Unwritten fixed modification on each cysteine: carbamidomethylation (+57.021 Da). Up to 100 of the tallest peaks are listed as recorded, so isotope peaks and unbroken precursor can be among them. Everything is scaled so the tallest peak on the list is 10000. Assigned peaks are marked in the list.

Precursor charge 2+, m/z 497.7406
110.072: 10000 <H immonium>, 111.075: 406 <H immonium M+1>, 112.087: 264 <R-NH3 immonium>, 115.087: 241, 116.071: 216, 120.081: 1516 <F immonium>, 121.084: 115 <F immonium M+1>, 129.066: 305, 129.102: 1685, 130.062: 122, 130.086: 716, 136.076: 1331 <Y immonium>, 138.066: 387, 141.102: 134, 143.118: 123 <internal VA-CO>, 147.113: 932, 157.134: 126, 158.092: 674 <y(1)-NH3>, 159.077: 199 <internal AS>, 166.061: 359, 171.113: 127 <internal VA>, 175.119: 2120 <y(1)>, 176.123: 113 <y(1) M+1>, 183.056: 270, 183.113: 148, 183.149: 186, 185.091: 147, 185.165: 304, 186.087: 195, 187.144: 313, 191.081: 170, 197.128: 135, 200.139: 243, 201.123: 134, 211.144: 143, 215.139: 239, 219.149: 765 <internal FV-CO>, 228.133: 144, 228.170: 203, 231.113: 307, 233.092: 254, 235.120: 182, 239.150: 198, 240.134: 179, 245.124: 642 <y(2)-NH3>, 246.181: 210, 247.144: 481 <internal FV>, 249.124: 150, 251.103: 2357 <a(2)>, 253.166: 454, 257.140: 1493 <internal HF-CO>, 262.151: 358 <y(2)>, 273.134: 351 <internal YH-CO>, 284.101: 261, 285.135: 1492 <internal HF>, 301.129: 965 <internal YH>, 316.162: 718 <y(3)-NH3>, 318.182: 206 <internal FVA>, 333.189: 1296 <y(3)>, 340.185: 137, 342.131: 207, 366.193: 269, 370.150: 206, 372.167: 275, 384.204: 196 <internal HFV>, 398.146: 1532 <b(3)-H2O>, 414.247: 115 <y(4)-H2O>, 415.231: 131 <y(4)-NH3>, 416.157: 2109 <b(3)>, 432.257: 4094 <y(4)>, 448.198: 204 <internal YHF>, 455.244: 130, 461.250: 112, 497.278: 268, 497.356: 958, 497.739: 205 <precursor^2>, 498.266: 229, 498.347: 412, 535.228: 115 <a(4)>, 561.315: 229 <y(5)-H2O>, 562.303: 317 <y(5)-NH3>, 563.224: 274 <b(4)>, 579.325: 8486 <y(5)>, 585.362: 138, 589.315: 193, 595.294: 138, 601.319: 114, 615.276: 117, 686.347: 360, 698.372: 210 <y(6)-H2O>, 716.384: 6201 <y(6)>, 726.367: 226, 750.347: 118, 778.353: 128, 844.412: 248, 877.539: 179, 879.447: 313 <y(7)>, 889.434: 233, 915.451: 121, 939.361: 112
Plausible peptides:
#1 DYHFVASR (confidence 99%)
Intensity explained: 77%

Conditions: Organisms in this study: Spodoptera frugiperda and Trichoplusia ni. Conditions of this sample: strain: Sf21; material: cells; extract: tryptic peptides, high pH reversed-phase prefractionated; method: MaxQuant Andromeda peak list, HCD FTMS. The peptides result from digestion with trypsin. Multiply charged fragments may be listed at their singly charged m/z, since the data were charge-deconvoluted.